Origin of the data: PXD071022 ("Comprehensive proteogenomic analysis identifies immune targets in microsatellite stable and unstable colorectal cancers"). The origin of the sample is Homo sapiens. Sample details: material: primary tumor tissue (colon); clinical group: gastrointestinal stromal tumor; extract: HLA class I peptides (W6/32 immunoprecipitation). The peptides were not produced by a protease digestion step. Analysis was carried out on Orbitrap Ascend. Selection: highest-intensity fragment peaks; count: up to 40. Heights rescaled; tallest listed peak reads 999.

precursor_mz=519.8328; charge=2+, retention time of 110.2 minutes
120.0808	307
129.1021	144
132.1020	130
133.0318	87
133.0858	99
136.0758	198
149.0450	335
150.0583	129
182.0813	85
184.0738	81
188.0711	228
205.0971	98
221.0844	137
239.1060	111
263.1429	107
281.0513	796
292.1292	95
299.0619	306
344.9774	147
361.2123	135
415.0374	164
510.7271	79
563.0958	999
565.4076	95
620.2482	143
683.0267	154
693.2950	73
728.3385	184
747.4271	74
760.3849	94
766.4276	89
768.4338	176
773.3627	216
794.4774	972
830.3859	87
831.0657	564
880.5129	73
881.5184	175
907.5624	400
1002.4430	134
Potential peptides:
1. KPLLINDLL, 45%
2. KPLLLNDLL, 45%
Leucine and isoleucine cannot be told apart here.
Annotation (top candidate): 794.4774 b7; 907.5624 b8; 132.1020 y1; 565.4076 b5